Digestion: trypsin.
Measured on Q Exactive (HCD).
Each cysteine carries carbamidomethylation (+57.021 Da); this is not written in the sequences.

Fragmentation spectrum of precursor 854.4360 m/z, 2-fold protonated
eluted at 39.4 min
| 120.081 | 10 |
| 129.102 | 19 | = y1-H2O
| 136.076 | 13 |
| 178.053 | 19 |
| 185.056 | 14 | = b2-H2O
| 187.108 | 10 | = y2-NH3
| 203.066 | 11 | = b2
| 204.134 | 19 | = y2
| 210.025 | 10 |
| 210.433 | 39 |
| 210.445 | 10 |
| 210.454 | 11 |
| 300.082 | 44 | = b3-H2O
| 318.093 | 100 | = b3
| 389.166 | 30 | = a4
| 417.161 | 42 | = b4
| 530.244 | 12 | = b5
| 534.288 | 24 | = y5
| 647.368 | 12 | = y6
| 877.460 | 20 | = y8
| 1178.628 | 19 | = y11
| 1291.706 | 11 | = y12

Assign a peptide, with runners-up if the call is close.
DSDVLSTLTEISKDGK
Assignment confidence: 0.99

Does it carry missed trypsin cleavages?
The count is 1, after K13.

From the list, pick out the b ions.
b2, b3, b4 and b5.

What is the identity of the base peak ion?
At m/z 318.093 the ion is b3, which denotes the first 3 residues (DSD), charge 1+.